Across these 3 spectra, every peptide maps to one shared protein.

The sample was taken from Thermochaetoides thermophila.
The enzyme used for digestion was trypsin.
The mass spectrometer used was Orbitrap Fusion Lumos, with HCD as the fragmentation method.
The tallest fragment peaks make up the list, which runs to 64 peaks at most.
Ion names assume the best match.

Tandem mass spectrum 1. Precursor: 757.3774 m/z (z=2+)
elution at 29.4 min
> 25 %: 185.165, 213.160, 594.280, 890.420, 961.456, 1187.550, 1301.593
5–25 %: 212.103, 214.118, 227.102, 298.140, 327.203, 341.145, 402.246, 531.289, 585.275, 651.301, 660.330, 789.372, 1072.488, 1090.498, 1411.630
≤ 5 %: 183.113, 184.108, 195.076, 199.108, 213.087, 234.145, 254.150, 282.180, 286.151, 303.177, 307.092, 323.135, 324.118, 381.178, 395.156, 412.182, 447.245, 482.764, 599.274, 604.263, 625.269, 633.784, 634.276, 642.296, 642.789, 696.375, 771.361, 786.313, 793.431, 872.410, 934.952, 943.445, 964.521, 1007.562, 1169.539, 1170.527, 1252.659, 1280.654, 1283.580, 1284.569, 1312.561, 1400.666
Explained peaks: y2 +QR 303.177 | y3 +V 402.246 | y4 +E 531.289 | y5 +E 660.330 | y6 +E 789.372 | y7 +T 890.420 | y8 +A 961.456 | y9 +E 1090.498 | y10 +P 1187.550 | y10 2+ 594.280 | y11 +N 1301.593 | y11 2+ 651.301 | y12 +V 1400.666 | b2 +IV 213.160 | b3 +N 327.203 | y2-NH3 286.151 | y6-H2O 771.361 | y7-H2O 872.410 | y8-H2O 943.445 | y9-H2O 1072.488 | y10-H2O 1169.539 | y10-NH3 1170.527 | y10-H2O 2+ 585.275 | y11-H2O 1283.580 | y11-NH3 1284.569 | y11-H2O 2+ 642.296 | y11-NH3 2+ 642.789 | a2 185.165 | internal-NP-CO 184.108 | internal-PE-CO 199.108 | internal-NP 212.103 | internal-VN 214.118 | internal-PE 227.102 | internal-PEA 298.140 | internal-NPE-H2O 323.135 | internal-NPE 341.145 | internal-NPEA 412.182
Assignment: IVNPEATEEEVQR, probability 0.99

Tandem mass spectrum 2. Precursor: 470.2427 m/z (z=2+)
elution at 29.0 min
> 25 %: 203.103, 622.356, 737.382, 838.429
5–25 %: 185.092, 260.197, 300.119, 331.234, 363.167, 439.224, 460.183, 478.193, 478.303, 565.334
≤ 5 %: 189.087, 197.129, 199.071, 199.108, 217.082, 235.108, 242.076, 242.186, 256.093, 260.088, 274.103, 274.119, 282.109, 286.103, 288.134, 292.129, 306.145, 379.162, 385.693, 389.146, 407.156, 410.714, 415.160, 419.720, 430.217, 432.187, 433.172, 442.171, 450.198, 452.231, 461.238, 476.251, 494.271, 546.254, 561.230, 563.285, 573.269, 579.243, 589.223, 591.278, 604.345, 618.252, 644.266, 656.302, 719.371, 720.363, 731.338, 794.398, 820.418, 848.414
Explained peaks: y2 +IK 260.197 | y3 +A 331.234 | y4 +F 478.303 | y5 +S 565.334 | y6 +G 622.356 | y7 +D 737.382 | y8 +T 838.429 | y8 2+ 419.720 | b2 +TT 203.103 | y2-H2O 242.186 | y6-H2O 604.345 | y7-H2O 719.371 | y7-NH3 720.363 | y8-H2O 820.418 | y8-H2O 2+ 410.714 | b2-H2O 185.092 | b3-H2O 300.119 | prec-H2O 2+ 461.238 | internal-TD-CO 189.087 | internal-TD-H2O 199.071 | internal-TD 217.082 | internal-SF 235.108 | internal-DGS-H2O 242.076 | internal-TDG-H2O 256.093 | internal-DGS 260.088 | internal-TDG 274.103 | internal-GSF-H2O 274.119 | internal-SFA-H2O 288.134 | internal-GSF 292.129 | internal-SFA 306.145 | internal-GSFA 363.167 | internal-DGSF 407.156
Assignment: TTDGSFAIK, probability 0.99

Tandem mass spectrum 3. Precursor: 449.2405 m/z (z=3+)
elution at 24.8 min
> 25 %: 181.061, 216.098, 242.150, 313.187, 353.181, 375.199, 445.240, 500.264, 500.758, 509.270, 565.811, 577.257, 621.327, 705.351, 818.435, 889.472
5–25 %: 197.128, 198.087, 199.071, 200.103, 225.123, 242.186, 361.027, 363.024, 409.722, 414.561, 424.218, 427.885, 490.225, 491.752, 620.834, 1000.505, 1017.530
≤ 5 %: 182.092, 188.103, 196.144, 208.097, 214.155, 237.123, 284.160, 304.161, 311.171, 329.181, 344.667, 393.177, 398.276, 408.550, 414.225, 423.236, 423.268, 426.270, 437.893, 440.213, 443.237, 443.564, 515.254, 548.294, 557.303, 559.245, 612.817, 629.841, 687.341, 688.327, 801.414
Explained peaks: y2 +ER 304.161 | y3 +A 375.199 | y3 2+ 188.103 | y4 +D 490.225 | y5 +S 577.257 | y6 +K 705.351 | y6 2+ 353.181 | y7 +L 818.435 | y7 2+ 409.722 | y8 +A 889.472 | y8 2+ 445.240 | y9 +Q 1017.530 | y9 2+ 509.270 | y10 2+ +I 565.811 | y11 2+ +Q 629.841 | b2 +SQ 216.098 | b3 +I 329.181 | y5-H2O 559.245 | y6-H2O 687.341 | y6-NH3 688.327 | y6-NH3 2+ 344.667 | y7-NH3 801.414 | y9-NH3 1000.505 | y9-H2O 2+ 500.264 | y9-NH3 2+ 500.758 | y10-NH3 2+ 557.303 | y11-H2O 2+ 620.834 | y11-NH3 2+ 621.327 | b2-H2O 198.087 | b2-NH3 199.071 | b3-H2O 311.171 | b4-NH3 440.213 | prec-H2O 3+ 443.237 | prec-NH3 3+ 443.564 | internal-QA 200.103 | internal-QI-CO 214.155 | internal-QI 242.150 | internal-LK 242.186 | internal-IQA 313.187 | internal-IQAL 426.270
Assignment: SQIQALKSDAER, probability 0.99

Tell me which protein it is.
t-SNARE coiled-coil homology domain-containing protein (CTHT_0062890, G0SE89, Chaetomium thermophilum).

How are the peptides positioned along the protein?
SQIQALKSDAER (147-158), TTDGSFAIK (159-167), IVNPEATEEEVQR (206-218).

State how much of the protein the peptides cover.
The covered part amounts to 34 of 349 residues (10%).